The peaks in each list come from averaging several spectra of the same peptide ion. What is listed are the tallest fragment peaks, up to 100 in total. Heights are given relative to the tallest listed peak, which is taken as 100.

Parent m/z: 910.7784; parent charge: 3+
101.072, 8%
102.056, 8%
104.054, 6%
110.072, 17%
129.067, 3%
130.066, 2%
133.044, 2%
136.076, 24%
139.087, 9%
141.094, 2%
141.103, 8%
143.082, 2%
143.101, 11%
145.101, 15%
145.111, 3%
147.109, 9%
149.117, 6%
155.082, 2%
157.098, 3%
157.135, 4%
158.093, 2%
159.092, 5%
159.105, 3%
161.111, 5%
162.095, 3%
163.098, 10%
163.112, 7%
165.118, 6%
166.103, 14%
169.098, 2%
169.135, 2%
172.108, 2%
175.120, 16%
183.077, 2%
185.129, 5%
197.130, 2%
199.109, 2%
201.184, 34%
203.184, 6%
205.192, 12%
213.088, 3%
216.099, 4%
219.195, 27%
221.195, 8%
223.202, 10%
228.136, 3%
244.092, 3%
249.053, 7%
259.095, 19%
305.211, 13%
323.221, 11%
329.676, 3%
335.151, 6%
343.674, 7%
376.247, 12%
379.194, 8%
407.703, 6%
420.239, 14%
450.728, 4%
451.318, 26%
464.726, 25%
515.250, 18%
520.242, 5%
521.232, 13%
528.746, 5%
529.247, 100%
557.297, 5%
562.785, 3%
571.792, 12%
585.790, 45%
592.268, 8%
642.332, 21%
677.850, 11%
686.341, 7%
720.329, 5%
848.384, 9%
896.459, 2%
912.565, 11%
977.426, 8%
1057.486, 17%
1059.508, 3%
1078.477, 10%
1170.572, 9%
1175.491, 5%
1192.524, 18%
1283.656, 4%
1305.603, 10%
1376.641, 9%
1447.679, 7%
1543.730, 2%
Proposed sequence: [+304.2054]-DHEAGNEILAALNTEQQAWC[+57.0215]R, probability 99%
Mods: an iTRAQ 8-plex tag on the N-terminus and carbamidomethylation on C20
Cleavages seen: 20 of 20
Species: Escherichia coli
Fragment matches:
b7 2+: 529.25
b8 2+: 585.79
b6 2+: 464.73
b9 2+: 642.33
y9: 1192.52
b7: 1057.49
imm H: 110.07
y1: 175.12
b1: 420.24
tag ion: 305.21
y3: 521.23
b10 2+: 677.85
y10: 1305.60
y8: 1078.48
y11: 1376.64
y6: 848.38
b8: 1170.57
y7: 977.43
y4: 592.27
imm Q: 101.07
imm E: 102.06
b4 2+: 379.19
b3 2+: 343.67
y12: 1447.68
b3: 686.34
y2: 335.15
b5 2+: 407.70
imm W: 159.09
y9-NH3: 1175.49
y5: 720.33
b7-H2O 2+: 520.24
b2: 557.30
int LA: 185.13
b9: 1283.66
int LA-CO: 157.14
int NT: 216.10
int LN: 228.14
int NE: 244.09
int AG: 129.07
y13-NH3: 1543.73
imm C(cam): 133.04
y1-NH3: 158.09
int AA: 143.08

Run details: The specimen is from Escherichia coli. Fragmentation was done with HCD.